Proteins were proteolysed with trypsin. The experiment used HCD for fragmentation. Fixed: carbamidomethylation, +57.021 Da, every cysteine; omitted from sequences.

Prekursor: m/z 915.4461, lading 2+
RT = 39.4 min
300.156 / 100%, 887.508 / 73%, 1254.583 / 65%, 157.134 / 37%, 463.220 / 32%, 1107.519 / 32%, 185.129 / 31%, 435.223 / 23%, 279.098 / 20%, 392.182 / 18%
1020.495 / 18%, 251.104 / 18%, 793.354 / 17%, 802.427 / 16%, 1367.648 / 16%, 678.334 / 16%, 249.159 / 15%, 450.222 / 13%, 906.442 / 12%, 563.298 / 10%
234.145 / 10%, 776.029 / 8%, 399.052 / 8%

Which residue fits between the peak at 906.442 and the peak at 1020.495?
Gap 114.053: asparagine (N), residue mass 114.043.

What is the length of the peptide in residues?
A total of 16 residues.

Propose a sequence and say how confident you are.
#1 AIDYIFSNLDDLTDSK [99%]

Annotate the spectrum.
157.134 a2 | 185.129 b2 | 234.145 y2 | 251.104 internal-DY-CO | 279.098 internal-DY | 300.156 b3 | 392.182 internal-IDY | 435.223 a4 | 450.222 y4 | 463.220 b4 | 563.298 y5 | 678.334 y6 | 793.354 y7 | 906.442 y8 | 1020.495 y9 | 1107.519 y10 | 1254.583 y11 | 1367.648 y12

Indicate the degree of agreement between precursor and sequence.
The calculated m/z is 915.4438, so the error is +2.5 ppm.

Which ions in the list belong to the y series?
y2, y4, y5, y6, y7, y8, y9, y10, y11 and y12.

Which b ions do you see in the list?
b2, b3 and b4.

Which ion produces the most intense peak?
m/z 300.156 is labelled b3, which refers to the first 3 residues (AID), charge 1+.